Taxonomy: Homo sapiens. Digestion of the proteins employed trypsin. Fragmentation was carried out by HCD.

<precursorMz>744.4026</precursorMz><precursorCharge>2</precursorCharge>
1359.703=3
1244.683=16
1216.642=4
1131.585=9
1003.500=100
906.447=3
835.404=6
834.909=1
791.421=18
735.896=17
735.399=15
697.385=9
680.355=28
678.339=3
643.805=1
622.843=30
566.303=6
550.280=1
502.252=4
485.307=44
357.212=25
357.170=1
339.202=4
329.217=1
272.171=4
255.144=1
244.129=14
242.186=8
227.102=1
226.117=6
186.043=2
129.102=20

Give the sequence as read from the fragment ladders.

Neutral precursor mass: 1486.791 Da, from m/z 744.4026 at charge 2+.

The y ladder begins at 19.018 (water plus a proton) and is read from the C-terminus:
y2 272.171: +253.153 = a gap (could be P + R, in either order)
y4 550.280: +278.109 = a gap (could be D + Y, or F + M, in either order)
y5 678.339: +128.059 = Q
y6 791.421: +113.082 = L/I
y7 906.447: +115.026 = D
y8 1003.500: +97.053 = P
y9 1131.585: +128.085 = K
y10 1244.683: +113.098 = L/I
y11 1359.703: +115.020 = D
From: last y ion; to: whole peptide (MH+); difference: 128.09 = K

In the b series, reading runs from the N-terminus and begins at a proton (1.007):
b2 244.129: +243.122 = a gap (could be D + K, or R + S, in either order)
b3 357.212: +113.083 = L/I
b4 485.307: +128.095 = K
b6 697.385: +212.078 = a gap (could be D + P, in either order)
b? 1216.642: +519.257 = a stretch that the mass alone does not identify
From the last b ion to the whole peptide (MH+ - H2O): 253.15 = a gap (could be P + R, in either order)

Together the steps give KDLKPDLQ[278.109 Da][253.153 Da], with each open stretch written as its mass. Each L may be isoleucine.

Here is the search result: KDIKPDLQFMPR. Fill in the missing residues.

Gap 278.109 -> FM (278.109)
Gap 253.153 -> PR (253.154)
Calculated mass 1486.797 Da; observed 1486.791 Da.

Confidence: secure
Fragment matches:
226.117 b2-H2O
227.102 b2-NH3
242.186 int. IK
244.129 b2
255.144 y2-NH3
272.171 y2
329.217 a3
339.202 b3-H2O
357.212 b3
485.307 b4
502.252 y8++
550.280 y4
566.303 y9++
622.843 y10++
678.339 y5
680.355 y11++
697.385 b6
735.399 parent-H2O++
735.896 parent-NH3++
791.421 y6
906.447 y7
1003.500 y8
1131.585 y9
1216.642 b10
1244.683 y10
1359.703 y11